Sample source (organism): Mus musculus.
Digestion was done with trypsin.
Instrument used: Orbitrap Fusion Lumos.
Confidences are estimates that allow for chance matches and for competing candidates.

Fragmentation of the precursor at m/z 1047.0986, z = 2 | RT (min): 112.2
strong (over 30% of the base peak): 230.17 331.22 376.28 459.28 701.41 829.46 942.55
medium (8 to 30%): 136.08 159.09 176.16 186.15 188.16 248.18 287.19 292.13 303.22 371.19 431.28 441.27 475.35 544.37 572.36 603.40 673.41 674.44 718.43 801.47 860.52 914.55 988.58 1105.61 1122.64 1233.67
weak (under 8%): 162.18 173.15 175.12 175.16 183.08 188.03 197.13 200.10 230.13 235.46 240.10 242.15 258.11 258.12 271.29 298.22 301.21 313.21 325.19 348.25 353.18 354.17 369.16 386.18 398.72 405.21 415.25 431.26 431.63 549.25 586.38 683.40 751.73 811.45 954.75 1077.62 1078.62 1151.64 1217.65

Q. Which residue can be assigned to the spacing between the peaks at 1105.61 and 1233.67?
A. For a gap of 128.06, the match is glutamine (Q), with residue mass 128.06.

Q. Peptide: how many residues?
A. It has 13 residues.

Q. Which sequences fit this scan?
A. {"[TMT6plex]-TQLEQLYQWAQVK[TMT6plex]": 0.99}

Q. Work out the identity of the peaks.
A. [(136.08, "immonium Y"), (159.09, "immonium W"), (200.10, "int(AQ)"), (230.13, "int(WA-CO)"), (230.17, "tag ion"), (240.10, "int(EQ-H2O)"), (242.15, "int(QL)"), (258.11, "int(EQ)"), (258.12, "int(WA)"), (292.13, "int(YQ)"), (303.22, "a1"), (331.22, "b1"), (353.18, "int(QLE-H2O)"), (371.19, "int(QLE)"), (376.28, "y1"), (386.18, "int(QWA)"), (405.21, "int(QLY)"), (431.28, "a2"), (441.27, "b2-H2O"), (459.28, "b2"), (475.35, "y2"), (544.37, "a3"), (549.25, "int(YQWA)"), (572.36, "b3"), (586.38, "y3-NH3"), (603.40, "y3"), (673.41, "a4"), (674.44, "y4"), (683.40, "b4-H2O"), (701.41, "b4"), (801.47, "a5"), (811.45, "b5-H2O"), (829.46, "b5"), (860.52, "y5"), (914.55, "a6"), (942.55, "b6"), (988.58, "y6"), (1077.62, "a7"), (1105.61, "b7"), (1151.64, "y7"), (1233.67, "b8")]